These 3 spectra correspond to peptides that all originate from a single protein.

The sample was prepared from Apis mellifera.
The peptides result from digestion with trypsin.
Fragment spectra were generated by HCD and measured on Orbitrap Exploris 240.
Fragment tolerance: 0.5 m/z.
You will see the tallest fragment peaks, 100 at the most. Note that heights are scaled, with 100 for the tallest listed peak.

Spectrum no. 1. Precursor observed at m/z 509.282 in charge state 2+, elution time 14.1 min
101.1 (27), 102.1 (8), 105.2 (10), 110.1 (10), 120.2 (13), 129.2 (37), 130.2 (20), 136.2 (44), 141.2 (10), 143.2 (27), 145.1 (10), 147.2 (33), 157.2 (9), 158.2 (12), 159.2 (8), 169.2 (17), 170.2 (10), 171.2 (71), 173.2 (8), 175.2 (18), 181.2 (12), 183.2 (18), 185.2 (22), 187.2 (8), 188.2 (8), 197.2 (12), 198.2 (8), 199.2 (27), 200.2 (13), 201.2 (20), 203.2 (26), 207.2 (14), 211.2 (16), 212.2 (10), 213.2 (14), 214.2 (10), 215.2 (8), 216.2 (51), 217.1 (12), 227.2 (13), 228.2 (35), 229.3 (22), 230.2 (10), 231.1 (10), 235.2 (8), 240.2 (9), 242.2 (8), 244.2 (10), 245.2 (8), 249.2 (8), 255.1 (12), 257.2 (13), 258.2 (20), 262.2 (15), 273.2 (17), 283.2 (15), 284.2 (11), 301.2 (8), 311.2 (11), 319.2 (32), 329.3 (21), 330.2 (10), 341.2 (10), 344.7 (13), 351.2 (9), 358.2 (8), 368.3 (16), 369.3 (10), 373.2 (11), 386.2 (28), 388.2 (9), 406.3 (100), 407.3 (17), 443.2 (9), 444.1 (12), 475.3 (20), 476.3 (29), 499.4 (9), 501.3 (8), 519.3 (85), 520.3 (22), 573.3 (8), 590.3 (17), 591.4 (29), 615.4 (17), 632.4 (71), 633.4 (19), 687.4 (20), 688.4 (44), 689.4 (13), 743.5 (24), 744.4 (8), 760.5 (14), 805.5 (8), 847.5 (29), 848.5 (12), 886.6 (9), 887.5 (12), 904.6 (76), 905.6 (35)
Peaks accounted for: 406.3 (y4) | 519.3 (y5) | 904.6 (y9) | 632.4 (y6) | 171.2 (b2) | 129.2 (y1-H2O) | 905.6 (y9 isotope) | 147.2 (y1) | 319.2 (y3) | 847.5 (y8) | 386.2 (b4) | 143.2 (a2) | 520.3 (y5 isotope) | 258.2 (b3) | 633.4 (y6 isotope) | 407.3 (y4 isotope) | 615.4 (y6-NH3) | 368.3 (b4-H2O) | 262.2 (y2) | 760.5 (y7) | 848.5 (y8 isotope) | 887.5 (y9-NH3) | 244.2 (y2-H2O) | 886.6 (y9-H2O) | 240.2 (b3-H2O) | 499.4 (b5) | 301.2 (y3-H2O) | 358.2 (a4) | 501.3 (y5-H2O)
Shortlist:
* LGSQILSGDK	99%

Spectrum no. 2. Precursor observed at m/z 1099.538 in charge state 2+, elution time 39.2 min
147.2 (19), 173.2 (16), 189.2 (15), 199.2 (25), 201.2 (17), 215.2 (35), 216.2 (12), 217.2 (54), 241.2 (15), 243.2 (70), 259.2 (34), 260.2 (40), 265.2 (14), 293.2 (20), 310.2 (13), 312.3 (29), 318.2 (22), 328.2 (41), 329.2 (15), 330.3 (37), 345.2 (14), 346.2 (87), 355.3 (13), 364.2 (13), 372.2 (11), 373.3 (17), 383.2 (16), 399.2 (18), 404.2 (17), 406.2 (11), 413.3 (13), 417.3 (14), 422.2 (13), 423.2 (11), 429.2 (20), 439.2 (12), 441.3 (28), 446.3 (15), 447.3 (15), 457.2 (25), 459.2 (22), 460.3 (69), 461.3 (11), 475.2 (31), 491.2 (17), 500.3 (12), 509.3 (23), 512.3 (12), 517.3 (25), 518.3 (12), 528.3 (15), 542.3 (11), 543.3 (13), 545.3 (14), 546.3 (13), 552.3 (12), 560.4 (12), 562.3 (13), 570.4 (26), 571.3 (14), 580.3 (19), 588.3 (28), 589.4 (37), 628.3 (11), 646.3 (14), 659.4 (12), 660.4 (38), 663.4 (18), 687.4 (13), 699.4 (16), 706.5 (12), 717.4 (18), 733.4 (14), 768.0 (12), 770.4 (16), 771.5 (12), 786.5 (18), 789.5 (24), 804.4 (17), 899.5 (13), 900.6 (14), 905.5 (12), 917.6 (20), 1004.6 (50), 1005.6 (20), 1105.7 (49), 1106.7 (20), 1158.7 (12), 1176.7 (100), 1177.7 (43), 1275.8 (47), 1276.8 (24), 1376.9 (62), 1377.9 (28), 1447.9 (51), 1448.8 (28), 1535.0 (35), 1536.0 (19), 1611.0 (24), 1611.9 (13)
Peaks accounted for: 1176.7 (y11) | 243.2 (b2) | 460.3 (y4) | 1376.9 (y13) | 1447.9 (y14) | 1004.6 (y9) | 1105.7 (y10) | 1275.8 (y12) | 1177.7 (y11 isotope) | 260.2 (y2) | 660.4 (y6) | 589.4 (y5) | 330.3 (b3) | 215.2 (a2) | 312.3 (b3-H2O) | 1377.9 (y13 isotope) | 588.3 (b5) | 441.3 (b4-H2O) | 1448.8 (y14 isotope) | 570.4 (b5-H2O) | 1611.0 (y15) | 1276.8 (y12 isotope) | 789.5 (y7) | 459.2 (b4) | 917.6 (y8) | 1106.7 (y10 isotope) | 1005.6 (y9 isotope) | 147.2 (y1) | 804.4 (b7-H2O) | 373.3 (y3) | 733.4 (b6-H2O) | 1611.9 (y15 isotope) | 355.3 (y3-H2O) | 905.5 (b8-H2O) | 1158.7 (y11-H2O) | 560.4 (a5) | 461.3 (y4 isotope)
Shortlist:
* LESEEYATVATSQEAESILK	99%

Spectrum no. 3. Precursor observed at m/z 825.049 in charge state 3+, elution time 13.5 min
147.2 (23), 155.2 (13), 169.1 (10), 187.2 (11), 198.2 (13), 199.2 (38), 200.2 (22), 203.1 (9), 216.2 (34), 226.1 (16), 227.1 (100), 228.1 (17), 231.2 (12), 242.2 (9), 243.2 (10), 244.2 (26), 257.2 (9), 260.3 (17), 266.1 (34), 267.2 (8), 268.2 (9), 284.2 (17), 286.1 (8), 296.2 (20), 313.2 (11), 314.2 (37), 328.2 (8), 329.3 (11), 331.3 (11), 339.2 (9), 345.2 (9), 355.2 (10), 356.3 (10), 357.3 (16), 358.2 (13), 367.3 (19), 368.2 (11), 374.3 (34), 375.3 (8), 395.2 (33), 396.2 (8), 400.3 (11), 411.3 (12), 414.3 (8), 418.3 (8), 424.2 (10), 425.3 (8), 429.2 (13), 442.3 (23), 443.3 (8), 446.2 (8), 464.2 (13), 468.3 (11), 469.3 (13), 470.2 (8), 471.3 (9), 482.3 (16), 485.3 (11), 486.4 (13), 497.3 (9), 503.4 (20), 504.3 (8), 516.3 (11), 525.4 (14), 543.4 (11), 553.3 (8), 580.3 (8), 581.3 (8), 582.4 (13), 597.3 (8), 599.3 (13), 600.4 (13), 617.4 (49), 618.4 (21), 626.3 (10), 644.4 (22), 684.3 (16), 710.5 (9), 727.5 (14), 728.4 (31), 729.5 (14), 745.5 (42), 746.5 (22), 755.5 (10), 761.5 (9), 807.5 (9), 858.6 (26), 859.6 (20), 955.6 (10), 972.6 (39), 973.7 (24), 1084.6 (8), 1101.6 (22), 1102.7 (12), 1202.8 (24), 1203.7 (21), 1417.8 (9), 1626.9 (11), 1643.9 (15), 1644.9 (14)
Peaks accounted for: 617.4 (y5) | 745.5 (y6) | 972.6 (y8) | 266.1 (b3-H2O) | 374.3 (y3) | 395.2 (b4-H2O) | 728.4 (y6-NH3) | 858.6 (y7) | 973.7 (y8 isotope) | 1202.8 (y10) | 147.2 (y1) | 1101.6 (y9) | 746.5 (y6 isotope) | 1203.7 (y10 isotope) | 618.4 (y5 isotope) | 503.4 (y4) | 260.3 (y2) | 284.2 (b3) | 482.3 (b5-H2O) | 684.3 (b7-H2O) | 1643.9 (y14) | 1644.9 (y14 isotope) | 727.5 (y6-H2O) | 729.5 (y6-NH3 isotope) | 600.4 (y5-NH3) | 486.4 (y4-NH3) | 1102.7 (y9 isotope) | 1626.9 (y14-NH3) | 187.2 (b2) | 169.1 (b2-H2O) | 955.6 (y8-NH3) | 1417.8 (y12) | 375.3 (y3 isotope) | 504.3 (y4 isotope) | 597.3 (b6-H2O) | 1084.6 (y9-NH3) | 396.2 (b4-H2O isotope)
Shortlist:
* EGPESDSKPESQTENLQNENLK	99%

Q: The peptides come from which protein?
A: Hypoxia up-regulated protein 1 (LOC551763, A0A7M7R7W3).

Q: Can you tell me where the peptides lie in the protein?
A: LGSQILSGDK (660-669), LESEEYATVATSQEAESILK (708-727), EGPESDSKPESQTENLQNENLK (889-910).

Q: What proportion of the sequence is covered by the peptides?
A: Sequence coverage is 5% (52 of 951 residues).